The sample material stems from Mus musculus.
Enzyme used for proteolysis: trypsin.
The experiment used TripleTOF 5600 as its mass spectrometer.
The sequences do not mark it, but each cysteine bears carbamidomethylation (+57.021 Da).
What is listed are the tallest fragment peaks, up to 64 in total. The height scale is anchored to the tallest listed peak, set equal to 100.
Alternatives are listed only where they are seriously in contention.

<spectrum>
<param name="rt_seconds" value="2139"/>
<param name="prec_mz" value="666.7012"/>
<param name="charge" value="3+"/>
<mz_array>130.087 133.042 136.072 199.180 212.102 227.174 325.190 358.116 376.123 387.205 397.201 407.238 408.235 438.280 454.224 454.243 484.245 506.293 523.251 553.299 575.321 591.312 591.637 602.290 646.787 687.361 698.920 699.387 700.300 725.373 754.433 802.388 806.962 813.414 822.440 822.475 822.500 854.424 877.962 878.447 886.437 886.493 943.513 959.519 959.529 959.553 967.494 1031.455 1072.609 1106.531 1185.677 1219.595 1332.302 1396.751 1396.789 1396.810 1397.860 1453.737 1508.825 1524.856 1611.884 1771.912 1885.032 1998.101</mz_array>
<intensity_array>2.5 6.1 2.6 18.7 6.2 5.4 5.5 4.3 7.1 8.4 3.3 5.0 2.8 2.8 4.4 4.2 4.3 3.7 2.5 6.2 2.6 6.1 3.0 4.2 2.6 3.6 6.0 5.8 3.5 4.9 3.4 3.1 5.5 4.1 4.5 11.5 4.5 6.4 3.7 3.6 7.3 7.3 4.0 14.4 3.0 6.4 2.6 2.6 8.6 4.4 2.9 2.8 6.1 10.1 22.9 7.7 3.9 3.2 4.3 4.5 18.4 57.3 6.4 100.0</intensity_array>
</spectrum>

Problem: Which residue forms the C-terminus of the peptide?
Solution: Lysine (K)

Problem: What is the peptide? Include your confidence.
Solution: IICSQPNILHGVIVSGYK
Probability correct: 99%

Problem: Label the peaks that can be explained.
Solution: [(130.087, "y1-NH3+"), (133.042, "imm C(cam)"), (199.180, "a2+"), (227.174, "b2+"), (387.205, "b3+"), (407.238, "int(LHGV)"), (454.224, "y4+"), (553.299, "y5+"), (591.312, "y16+++"), (602.290, "b5+"), (822.475, "y8+"), (877.962, "y16-NH3++"), (959.529, "y9+"), (1072.609, "y10+"), (1185.677, "y11+"), (1396.789, "y13+"), (1524.856, "y14+"), (1611.884, "y15+"), (1771.912, "y16+"), (1885.032, "y17+")]